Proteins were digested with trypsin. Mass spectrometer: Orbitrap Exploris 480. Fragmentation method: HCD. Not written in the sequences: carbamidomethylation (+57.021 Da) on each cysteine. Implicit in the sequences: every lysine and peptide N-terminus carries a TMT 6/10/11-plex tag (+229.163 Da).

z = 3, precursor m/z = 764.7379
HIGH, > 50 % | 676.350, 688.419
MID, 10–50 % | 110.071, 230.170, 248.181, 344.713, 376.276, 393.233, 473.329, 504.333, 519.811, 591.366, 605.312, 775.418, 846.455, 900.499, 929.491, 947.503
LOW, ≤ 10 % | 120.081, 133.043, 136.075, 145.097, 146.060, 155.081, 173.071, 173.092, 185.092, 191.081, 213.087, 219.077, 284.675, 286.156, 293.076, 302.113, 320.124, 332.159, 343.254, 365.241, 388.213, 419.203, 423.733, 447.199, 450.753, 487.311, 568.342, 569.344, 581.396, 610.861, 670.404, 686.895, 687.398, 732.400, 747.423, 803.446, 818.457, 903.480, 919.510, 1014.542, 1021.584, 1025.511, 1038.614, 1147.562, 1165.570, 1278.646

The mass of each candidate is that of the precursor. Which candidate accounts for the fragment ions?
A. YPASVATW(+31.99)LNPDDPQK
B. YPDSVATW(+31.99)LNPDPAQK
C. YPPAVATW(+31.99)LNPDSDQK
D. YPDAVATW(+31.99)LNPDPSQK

Best fit: D
Matched b and y ions per candidate: 6 for A, 4 for B, 3 for C and 17 for D.

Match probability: 0.90
What each peak is:
y4+	688.419
b4+	676.350
b5+	775.418
b6+	846.455
y6+	900.499
cleaved tag	230.170
y1+	376.276
b3+	605.312
b7+	947.503
y4++	344.713
b1+	393.233
b7-H2O+	929.491
y3+	591.366
y2+	504.333
PD internal	213.087
a5+	747.423
b8+	1165.570
y5+	803.446
y7+	1014.542
PS internal	185.092
imm(Y)	136.075
AT internal	173.092
a1+	365.241
TW(+31.99) internal	320.124
y4-H2O+	670.404
TW(+31.99)-H2O internal	302.113
y6++	450.753
b8-H2O+	1147.562
W(+31.99)L internal	332.159
a7+	919.510
AT-CO internal	145.097
y2-NH3+	487.311
a6+	818.457
AT-H2O internal	155.081
b9+	1278.646